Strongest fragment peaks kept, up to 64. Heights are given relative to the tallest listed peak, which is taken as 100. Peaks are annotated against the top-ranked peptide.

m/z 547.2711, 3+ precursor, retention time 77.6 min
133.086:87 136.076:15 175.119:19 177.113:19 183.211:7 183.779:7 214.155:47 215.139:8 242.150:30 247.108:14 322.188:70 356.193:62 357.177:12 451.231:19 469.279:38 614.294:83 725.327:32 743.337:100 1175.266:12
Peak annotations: y1 +R 175.12 | y2 +F 322.19 | y3 +E 451.23 | y4 +Y 614.29 | y5 +E 743.34 | b2 +(cam)-AL 242.15 | b3 +N 356.19 | b4 +L 469.28 | y5-H2O 725.33 | a2 214.16 | int NLE 357.18 | imm. Y 136.08
ID: (cam)-ALNLEEGIEYEFR - 75%; or something unlisted - 25%
Precursor neutral mass: 1638.791 Da

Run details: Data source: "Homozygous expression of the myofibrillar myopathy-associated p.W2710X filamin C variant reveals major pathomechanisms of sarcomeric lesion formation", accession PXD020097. The sample was obtained from Mus musculus. Conditions of this sample: material: soleus muscle fiber sarcoplasm, laser-microdissected; extract: tryptic digest. The digest was prepared with trypsin. Measurements were performed with Q Exactive as the instrument.